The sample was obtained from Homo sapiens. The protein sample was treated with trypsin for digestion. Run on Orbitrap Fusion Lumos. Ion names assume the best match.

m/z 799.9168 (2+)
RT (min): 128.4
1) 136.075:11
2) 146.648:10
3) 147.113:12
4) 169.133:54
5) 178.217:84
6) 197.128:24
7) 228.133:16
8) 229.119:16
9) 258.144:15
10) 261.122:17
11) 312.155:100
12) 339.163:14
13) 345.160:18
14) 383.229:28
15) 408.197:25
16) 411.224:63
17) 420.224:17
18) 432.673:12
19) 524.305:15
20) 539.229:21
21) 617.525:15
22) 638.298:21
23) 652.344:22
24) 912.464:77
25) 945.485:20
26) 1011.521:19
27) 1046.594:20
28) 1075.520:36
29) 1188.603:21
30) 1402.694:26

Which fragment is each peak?
147.113 y(1), 652.344 y(5), 912.464 y(7), 1075.520 y(8), 1188.603 y(9), 1402.694 y(11), 197.128 b(2), 312.155 b(3), 411.224 b(4), 524.305 b(5), 258.144 y(2)-NH3, 169.133 a(2), 383.229 a(4), 228.133 int VQ, 261.122 int YP, 539.229 int PYFM, 638.298 int PYFMV, 136.075 imm Y

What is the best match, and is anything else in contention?
1. PVDVLYPYFMVQK, 99%